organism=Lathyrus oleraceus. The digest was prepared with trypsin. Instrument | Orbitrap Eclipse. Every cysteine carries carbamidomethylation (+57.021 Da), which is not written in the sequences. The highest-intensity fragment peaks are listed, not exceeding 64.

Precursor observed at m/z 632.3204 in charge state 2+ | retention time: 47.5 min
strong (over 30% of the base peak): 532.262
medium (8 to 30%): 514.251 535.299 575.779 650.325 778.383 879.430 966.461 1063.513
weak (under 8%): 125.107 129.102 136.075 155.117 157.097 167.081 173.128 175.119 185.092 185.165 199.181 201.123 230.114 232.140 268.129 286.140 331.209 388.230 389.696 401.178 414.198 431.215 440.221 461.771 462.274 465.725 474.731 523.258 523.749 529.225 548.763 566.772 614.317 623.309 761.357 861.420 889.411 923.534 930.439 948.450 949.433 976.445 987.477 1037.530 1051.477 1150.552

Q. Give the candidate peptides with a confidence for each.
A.
1) LSPSTQDFGVGR - 99%

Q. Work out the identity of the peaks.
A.
mz,ion
175.12,y(1) +R
232.14,y(2) +G
331.21,y(3) +V
388.23,y(4) +G
535.30,y(5) +F
650.33,y(6) +D
778.38,y(7) +Q
389.70,y(7)^2+
879.43,y(8) +T
440.22,y(8)^2+
966.46,y(9) +S
1063.51,y(10) +P
532.26,y(10)^2+
1150.55,y(11) +S
575.78,y(11)^2+
201.12,b(2) +LS
614.32,b(6)
761.36,y(7)-17
861.42,y(8)-18
431.22,y(8)-18^2+
948.45,y(9)-18
949.43,y(9)-17
474.73,y(9)-18^2+
523.26,y(10)-18^2+
523.75,y(10)-17^2+
566.77,y(11)-18^2+
173.13,a(2)
623.31,p-18^2+
129.10,int(GV-28)
157.10,int(GV)
167.08,int(SP-18)
185.09,int(SP)
230.11,int(TQ)
268.13,int(PST-18)
286.14,int(PST)
414.20,int(PSTQ)
529.23,int(PSTQD)

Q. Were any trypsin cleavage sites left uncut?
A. Missed cleavages: none.

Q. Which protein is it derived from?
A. Chlorophyll a-b binding protein, chloroplastic (KIW84_011887, A0A9D5BG84, Pisum sativum), residues 5 to 16 (not unique: other genes encoding it, 1).

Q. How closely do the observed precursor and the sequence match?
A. Error in ppm: +0.6 (calculated m/z 632.3200).